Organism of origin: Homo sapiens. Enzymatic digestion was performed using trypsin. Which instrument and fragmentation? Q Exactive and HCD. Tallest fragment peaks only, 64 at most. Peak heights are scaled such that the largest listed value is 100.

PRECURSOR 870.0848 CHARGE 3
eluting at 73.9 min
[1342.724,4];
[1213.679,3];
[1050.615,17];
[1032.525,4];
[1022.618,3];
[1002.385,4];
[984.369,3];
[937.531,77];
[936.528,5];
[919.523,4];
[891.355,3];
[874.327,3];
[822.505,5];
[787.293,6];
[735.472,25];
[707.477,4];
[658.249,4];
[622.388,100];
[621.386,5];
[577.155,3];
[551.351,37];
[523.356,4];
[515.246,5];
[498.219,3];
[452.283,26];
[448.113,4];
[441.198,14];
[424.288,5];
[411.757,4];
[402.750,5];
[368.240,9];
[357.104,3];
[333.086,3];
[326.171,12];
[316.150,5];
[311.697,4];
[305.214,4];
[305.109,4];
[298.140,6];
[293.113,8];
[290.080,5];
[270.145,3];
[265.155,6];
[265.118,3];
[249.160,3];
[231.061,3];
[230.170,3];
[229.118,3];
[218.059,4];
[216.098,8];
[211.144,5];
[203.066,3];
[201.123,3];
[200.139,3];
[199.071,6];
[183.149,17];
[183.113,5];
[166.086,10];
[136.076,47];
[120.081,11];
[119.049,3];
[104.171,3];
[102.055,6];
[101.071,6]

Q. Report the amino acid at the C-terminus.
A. It is phenylalanine (F).

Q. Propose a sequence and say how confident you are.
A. [+304.2071]-FVAISDLYEPIDDGC[+57.0215]ESQVF
Estimated confidence: high

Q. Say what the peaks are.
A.
  101.071 Imm-Q
  102.055 Imm-E
  120.081 Imm-F
  136.076 Imm-Y
  166.086 y1
  183.113 int(IS-H2O)
  183.149 int(PI-CO)
  201.123 int(IS)
  203.066 int(SD)
  211.144 int(PI)
  216.098 int(SQ)
  218.059 int(GC[+57.0215])
  229.118 int(DL)
  231.061 int(DD)
  265.118 int(YE-CO)
  265.155 y2
  290.080 int(C[+57.0215]E)
  293.113 int(YE)
  298.140 int(ISD-H2O)
  305.214 cleaved tag
  316.150 int(ISD)
  326.171 int(PID)
  333.086 int(DGC[+57.0215])
  424.288 a1
  441.198 int(PIDD)
  448.113 int(DDGC[+57.0215])
  452.283 b1
  498.219 int(PIDDG)
  523.356 a2
  551.351 b2
  622.388 b3
  658.249 int(PIDDGC[+57.0215])
  707.477 a4
  735.472 b4
  822.505 b5
  919.523 b6-H2O
  937.531 b6
  1022.618 a7
  1050.615 b7
  1213.679 b8
  1342.724 b9

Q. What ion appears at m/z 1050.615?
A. Ion: b7. m/z: 1050.615. Corresponds to the first 7 residues (FVAISDL), charge 1+.

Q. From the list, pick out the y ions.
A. y1 and y2.

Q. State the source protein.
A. Rab GDP dissociation inhibitor alpha (GDI1, P31150), residues 380 to 399.

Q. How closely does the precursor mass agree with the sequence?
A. Calculation gives m/z 870.0865, hence an error of -1.9 ppm.